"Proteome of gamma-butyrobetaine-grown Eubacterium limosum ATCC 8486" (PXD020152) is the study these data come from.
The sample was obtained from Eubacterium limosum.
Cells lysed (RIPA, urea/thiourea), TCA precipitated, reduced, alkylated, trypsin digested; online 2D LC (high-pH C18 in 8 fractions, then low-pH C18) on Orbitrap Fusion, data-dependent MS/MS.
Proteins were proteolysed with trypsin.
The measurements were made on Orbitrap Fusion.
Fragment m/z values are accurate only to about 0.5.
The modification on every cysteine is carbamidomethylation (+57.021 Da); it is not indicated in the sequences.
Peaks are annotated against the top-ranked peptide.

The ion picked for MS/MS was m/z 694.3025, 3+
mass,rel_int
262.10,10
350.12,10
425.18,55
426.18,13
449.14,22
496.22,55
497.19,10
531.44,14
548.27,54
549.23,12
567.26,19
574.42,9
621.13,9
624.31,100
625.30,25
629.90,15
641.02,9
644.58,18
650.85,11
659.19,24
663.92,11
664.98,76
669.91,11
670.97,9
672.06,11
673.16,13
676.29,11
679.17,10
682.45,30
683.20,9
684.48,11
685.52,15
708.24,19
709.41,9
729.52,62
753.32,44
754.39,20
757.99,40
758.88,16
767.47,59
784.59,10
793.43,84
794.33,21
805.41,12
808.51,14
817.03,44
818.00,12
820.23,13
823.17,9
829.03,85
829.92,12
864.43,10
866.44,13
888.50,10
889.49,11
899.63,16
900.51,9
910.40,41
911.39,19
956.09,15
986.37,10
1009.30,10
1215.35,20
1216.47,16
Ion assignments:
262.10  y2
350.12  b3
425.18  y3
426.18  y3 iso1
449.14  b4
496.22  y4
497.19  y4 iso1
548.27  b5 or y10 2+
567.26  y5
624.31  y6
625.30  y6 iso1
629.90  y11 2+
664.98  b11 2+
708.24  b6
709.41  b6 iso1
729.52  b12 2+
753.32  y7
754.39  y7 iso1
757.99  b13 2+
767.47  y13 2+
793.43  b14 2+
817.03  y14 2+
829.03  b15 2+
866.44  y8
910.40  b16 2+
986.37  b8
1215.35  b10
1216.47  b10 iso1
Possible sequences:
#1 DSFVVCDYDNLEGAAYSR: 0.99
Calculated mass: 2079.8844 Da; Bonds covered: 13 of 17